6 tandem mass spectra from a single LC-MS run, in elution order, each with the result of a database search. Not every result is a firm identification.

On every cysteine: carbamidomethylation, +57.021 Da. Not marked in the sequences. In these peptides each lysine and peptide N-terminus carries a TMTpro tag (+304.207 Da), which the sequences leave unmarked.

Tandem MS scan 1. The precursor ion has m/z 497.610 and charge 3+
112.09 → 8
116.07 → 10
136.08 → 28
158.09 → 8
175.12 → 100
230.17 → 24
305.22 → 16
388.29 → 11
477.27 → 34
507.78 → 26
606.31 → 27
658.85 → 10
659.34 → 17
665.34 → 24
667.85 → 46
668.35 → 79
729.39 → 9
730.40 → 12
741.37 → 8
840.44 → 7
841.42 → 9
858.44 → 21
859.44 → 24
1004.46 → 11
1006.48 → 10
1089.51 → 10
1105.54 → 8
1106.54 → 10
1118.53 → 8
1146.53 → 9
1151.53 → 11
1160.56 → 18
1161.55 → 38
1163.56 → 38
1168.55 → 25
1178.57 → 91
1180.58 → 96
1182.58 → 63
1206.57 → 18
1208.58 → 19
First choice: GDEYKDR
ID confidence: doubtful, 25%
Alternative assignments: something else (leaning, 75%)
Peak labels:
  112.09 R-NH3 immonium
  136.08 Y immonium
  158.09 y1-NH3
  175.12 y1
  305.22 whole tag
  477.27 b2
  507.78 y5^2
  606.31 b3
  658.85 b6^2

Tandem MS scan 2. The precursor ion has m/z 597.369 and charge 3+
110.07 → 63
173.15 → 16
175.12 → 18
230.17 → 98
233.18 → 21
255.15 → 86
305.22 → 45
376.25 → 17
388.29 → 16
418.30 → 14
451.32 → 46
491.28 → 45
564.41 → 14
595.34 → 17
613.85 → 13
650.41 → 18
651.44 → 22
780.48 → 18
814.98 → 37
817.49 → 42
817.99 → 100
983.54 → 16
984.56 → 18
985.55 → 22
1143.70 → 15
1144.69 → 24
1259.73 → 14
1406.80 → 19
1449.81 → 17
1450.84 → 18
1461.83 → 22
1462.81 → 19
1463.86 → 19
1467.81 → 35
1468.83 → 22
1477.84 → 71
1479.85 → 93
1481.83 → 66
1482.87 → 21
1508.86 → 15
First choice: ADSKESLK
ID confidence: fairly confident, 90%
Alternative assignments: nothing close
Molecular formula: C60[13C]21H139N13[15N]6O24; Matched intensity: 18%; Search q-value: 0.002; Residues whose order the peaks leave open: S3-K4
Peak labels:
  305.22 whole tag
  376.25 b1
  451.32 y1
  491.28 b2
  564.41 y2
  613.85 b6^2
  650.41 y6^2
  651.44 y3
  780.48 y4

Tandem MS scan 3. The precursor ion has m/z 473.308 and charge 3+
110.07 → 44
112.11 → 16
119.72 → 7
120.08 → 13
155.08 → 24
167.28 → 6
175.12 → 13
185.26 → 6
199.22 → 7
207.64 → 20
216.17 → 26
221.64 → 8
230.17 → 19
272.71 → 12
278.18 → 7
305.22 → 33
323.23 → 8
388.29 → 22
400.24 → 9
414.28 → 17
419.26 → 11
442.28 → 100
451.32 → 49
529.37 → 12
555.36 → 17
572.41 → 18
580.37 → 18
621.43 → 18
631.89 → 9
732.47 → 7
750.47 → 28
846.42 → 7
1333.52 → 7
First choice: HIIEGLK
ID confidence: leaning, 70%
Alternative assignments: something else (doubtful, 30%)
Peak labels:
  110.07 H immonium
  221.64 b1^2
  278.18 b2^2
  305.22 whole tag
  414.28 a1
  442.28 b1
  451.32 y1
  555.36 b2
  621.43 y3
  732.47 y4-H2O
  750.47 y4

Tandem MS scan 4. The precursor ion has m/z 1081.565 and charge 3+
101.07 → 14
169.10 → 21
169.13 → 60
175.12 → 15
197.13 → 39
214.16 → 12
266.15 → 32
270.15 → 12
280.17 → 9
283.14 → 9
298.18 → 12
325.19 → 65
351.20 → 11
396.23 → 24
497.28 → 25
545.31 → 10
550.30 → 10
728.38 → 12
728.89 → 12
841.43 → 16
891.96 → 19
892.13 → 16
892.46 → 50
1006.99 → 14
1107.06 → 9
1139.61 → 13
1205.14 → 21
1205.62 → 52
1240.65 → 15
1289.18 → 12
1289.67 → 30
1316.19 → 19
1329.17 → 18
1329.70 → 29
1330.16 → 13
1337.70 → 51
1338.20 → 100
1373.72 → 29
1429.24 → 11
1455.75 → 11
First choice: no peptide assigned

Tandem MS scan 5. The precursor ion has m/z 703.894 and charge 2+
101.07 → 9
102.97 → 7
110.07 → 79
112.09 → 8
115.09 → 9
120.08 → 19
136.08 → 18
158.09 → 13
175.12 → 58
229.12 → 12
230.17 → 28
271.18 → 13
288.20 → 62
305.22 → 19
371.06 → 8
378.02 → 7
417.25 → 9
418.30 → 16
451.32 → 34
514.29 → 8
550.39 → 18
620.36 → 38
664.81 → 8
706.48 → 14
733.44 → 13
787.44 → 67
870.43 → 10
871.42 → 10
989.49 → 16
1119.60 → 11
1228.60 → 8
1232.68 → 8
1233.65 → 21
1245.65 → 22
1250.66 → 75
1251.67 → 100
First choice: ISDLQEELR
ID confidence: fairly confident, 85%
Alternative assignments: something else (doubtful, 15%)
Molecular formula: C54[13C]7H104N14[15N]2O21; Matched intensity: 41%; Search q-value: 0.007; Residues whose order the peaks leave open: S2-D3, Q5-E6
Peak labels:
  101.07 Q immonium
  112.09 R-NH3 immonium
  158.09 y1-NH3
  175.12 y1
  271.18 y2-NH3
  288.20 y2
  305.22 whole tag
  417.25 y3
  418.30 b1
  620.36 b3
  733.44 b4
  787.44 y6
  989.49 y8
  1119.60 b7
  1232.68 b8

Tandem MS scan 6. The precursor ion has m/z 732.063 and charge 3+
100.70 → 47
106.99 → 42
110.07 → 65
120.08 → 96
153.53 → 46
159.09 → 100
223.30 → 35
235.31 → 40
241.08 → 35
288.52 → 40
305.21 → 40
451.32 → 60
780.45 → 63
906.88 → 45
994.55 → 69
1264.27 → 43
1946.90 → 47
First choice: no confident match

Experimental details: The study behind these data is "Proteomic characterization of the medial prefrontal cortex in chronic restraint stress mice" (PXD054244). Species: Mus musculus. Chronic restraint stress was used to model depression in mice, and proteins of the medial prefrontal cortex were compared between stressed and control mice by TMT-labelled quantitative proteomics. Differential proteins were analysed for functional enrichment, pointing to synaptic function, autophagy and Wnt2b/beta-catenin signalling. Medial prefrontal cortex lysed in SDS buffer with protease inhibitors, reduced with DTT, alkylated with iodoacetamide, acetone precipitated, digested, TMT labelled; LC-MS/MS on Orbitrap Fusion Lumos. Recorded for this sample: material: medial prefrontal cortex. enzyme=trypsin. Analysis was carried out on Orbitrap Fusion Lumos.